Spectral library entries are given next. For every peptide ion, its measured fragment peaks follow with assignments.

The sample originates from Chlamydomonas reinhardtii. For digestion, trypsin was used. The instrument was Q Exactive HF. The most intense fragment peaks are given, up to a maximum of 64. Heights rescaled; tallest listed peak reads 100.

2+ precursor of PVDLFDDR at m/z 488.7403
158.0919|3.3 [y1-NH3]
165.0913|2.1
169.1334|68.3 [a2]
175.1188|27.7 [y1]
177.1113|1.0
197.1284|12.2 [b2]
201.1233|3.2 [int. DL-CO]
209.1172|1.1
229.1180|3.8 [int. DL]
233.1780|1.7
240.1702|1.1
273.1187|4.7 [y2-NH3]
277.2159|2.6
290.1455|53.9 [y2]
312.1549|24.5 [b3]
328.1867|1.7 [int. VDL]
359.2069|3.2
370.1339|1.2
376.1859|1.9 [int. DLF]
378.1279|2.0 [int. FDD]
388.1457|4.6 [y3-NH3]
397.2440|2.9 [a4]
405.1724|5.5 [y3]
425.2390|2.4 [b4]
473.0371|1.2
491.2121|1.5 [int. DLFD]
535.2144|4.3 [y4-NH3]
552.2408|15.3 [y4]
648.3013|1.6 [y5-NH3]
665.3250|44.8 [y5]
763.3257|5.9 [y6-NH3]
780.3519|100.0 [y6]
790.3379|1.5
861.4078|1.7 [y7-H2O]
879.4200|47.8 [y7]
889.4042|1.5
Match confidence: confident, 99%